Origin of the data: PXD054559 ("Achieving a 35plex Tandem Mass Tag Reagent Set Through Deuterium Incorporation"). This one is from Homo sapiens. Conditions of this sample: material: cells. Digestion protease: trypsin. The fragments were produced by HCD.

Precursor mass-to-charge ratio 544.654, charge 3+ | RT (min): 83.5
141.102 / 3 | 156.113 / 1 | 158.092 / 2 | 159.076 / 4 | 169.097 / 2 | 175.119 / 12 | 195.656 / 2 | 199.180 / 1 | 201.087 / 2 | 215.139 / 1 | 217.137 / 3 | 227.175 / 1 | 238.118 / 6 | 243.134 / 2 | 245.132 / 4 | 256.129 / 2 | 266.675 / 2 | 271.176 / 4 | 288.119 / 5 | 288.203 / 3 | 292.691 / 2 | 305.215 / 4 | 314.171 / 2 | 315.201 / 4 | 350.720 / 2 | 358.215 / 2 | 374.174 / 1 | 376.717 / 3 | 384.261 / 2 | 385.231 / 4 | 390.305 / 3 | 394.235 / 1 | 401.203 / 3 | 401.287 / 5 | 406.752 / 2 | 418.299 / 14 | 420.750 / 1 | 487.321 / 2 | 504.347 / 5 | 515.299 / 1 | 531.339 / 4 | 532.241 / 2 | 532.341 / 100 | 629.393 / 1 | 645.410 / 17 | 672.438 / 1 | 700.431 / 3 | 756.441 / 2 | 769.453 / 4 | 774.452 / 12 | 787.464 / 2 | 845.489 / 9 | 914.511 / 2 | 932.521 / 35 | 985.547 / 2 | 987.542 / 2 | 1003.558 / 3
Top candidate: [TMTpro]-LNPASAEIMLLR
Posterior probability: 99%
Modifications: a TMTpro tag on the N-terminus | Molecular formula: C66[13C]7H127N17[15N]2O20S | Monoisotopic mass: 1630.9401 Da | Matched intensity: 90% | Cleavages seen: 10 of 11 | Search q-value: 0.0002 | Source protein: Protein Hook homolog 1 (HOOK1, Q9UJC3) | Position in protein: 624-635 | Species: Homo sapiens | Precursor neutral mass: 1630.940 Da | Order not fixed by the main ion series: I8-M9
Fragment assignments: {"141.102": "internal PA-CO", "158.092": "y1-NH3", "159.076": "internal AS", "169.097": "internal PA", "175.119": "y1", "199.180": "internal LL-CO", "201.087": "internal AE", "215.139": "internal EI-CO", "217.137": "internal IM-CO", "227.175": "internal LL", "238.118": "internal PAS-H2O", "243.134": "internal EI", "245.132": "internal IM", "256.129": "internal PAS", "271.176": "y2-NH3", "288.119": "internal SAE", "288.203": "y2", "305.215": "tag ion", "314.171": "internal AEI", "358.215": "internal IML", "374.174": "internal EIM", "384.261": "y3-NH3", "390.305": "a1", "401.203": "internal SAEI", "401.287": "y3", "418.299": "b1", "504.347": "a2", "515.299": "y4-NH3", "532.341": "b2", "629.393": "b3", "645.410": "y5", "672.438": "a4", "700.431": "b4", "756.441": "y6-H2O", "769.453": "b5-H2O", "774.452": "y6", "787.464": "b5", "845.489": "y7", "914.511": "y8-H2O", "932.521": "y8", "985.547": "y9-H2O", "987.542": "b7", "1003.558": "y9"}